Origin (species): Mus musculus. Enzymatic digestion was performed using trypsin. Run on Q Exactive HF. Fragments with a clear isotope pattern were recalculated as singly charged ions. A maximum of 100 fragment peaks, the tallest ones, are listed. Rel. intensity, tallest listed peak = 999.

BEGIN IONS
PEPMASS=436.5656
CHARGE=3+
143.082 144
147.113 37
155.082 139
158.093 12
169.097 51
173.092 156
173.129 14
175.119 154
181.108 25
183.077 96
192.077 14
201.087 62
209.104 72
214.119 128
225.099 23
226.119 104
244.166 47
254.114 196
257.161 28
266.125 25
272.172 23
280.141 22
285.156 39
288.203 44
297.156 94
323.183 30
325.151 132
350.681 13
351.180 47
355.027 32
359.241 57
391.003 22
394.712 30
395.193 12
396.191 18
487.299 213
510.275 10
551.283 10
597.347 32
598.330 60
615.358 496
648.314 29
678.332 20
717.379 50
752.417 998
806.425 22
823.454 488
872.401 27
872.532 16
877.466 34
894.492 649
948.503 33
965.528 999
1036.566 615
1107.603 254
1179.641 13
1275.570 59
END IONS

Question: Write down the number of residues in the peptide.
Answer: The peptide is 13 residues long.

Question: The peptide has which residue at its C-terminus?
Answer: R, that is, arginine.

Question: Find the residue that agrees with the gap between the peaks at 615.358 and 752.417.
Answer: gap=137.059; residue=histidine (H); residue mass=137.059

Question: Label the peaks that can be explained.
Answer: y9 = 965.528, y6 = 752.417, y8 = 894.492, y10 = 1036.566, y5 = 615.358, y7 = 823.454, y11 = 1107.603, y4 = 487.299, b3-18 = 254.114, a2 = 173.092, y1 = 175.119, internal AA = 143.082, b4-18 = 325.151, internal AAA = 214.119, b2-18 = 183.077, internal AH = 209.104, b2 = 201.087, y5-17 = 598.330, y3 = 359.241, internal AAAH = 351.180, y2 = 288.203, internal AAAA = 285.156, y8-17 = 877.466, y9-17 = 948.503, internal AH-28 = 181.108, internal HQ = 266.125, internal AAH = 280.141, y7-17 = 806.425, b5-18 = 396.191, y1-17 = 158.093, y10-17^2 = 510.275

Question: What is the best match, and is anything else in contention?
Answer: EAAAAAAHQQALR (high)

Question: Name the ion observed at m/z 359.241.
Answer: m/z: 359.241 | Ion: y3 | Description: the last 3 residues (ALR), charge 1+

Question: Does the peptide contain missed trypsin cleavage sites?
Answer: None.